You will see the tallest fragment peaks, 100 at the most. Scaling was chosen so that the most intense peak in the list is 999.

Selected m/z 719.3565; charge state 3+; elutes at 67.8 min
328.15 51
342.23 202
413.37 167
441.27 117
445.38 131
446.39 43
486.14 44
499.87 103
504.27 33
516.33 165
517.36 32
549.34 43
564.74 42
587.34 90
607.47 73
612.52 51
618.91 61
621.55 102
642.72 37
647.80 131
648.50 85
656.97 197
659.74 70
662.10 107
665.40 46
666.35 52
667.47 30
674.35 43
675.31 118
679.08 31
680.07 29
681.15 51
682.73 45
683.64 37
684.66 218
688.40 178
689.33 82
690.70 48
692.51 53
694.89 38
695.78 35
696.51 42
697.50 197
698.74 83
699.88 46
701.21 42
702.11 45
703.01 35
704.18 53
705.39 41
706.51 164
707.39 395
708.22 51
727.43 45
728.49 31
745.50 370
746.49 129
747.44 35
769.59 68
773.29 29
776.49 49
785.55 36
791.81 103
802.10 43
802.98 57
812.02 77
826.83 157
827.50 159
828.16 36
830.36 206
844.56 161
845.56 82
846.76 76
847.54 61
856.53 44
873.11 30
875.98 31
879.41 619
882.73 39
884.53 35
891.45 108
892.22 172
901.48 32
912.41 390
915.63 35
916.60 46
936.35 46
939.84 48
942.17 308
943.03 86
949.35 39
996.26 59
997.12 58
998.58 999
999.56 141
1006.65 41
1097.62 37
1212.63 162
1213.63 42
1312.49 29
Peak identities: 445.38 = y4+; 516.33 = y5+ +A; 587.34 = y6+ +A; 688.40 = y7+ +T; 745.50 = y8+ +G; 844.56 = y9+ +V; 915.63 = y10+ +A; 618.91 = y13++ +AD(+21.98)L; 675.31 = y14++ +I; 769.59 = y16++ +ST; 826.83 = y17++ +D; 891.45 = y18++ +E; 942.17 = y19++ +T; 1006.65 = y20++ +E; 504.27 = b5+; 564.74 = b11++; 621.55 = b12++ +L; 656.97 = b13++ +A; 706.51 = b14++ +V; 727.43 = y8-H2O+; 647.80 = b13-H2O++; 697.50 = b14-H2O++; 446.39 = y4+ 13C; 517.36 = y5+ 13C; 689.33 = y7+ 13C; 746.49 = y8+ 13C; 845.56 = y9+ 13C
Assignment: SGETEDSTIADLAVGTAAGQIK + a sodium ion in place of a proton (+21.982 Da) (site open) [90%]

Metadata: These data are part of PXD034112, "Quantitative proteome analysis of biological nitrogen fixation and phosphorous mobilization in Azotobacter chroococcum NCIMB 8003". Conditions of this sample: organism: Azotobacter chroococcum; strain: NCIMB 8003; material: cells. Proteins were proteolysed with trypsin. The instrument was Orbitrap Fusion, and the fragmentation method was CID. Fragments were measured at unit resolution, so match them within 0.5 m/z.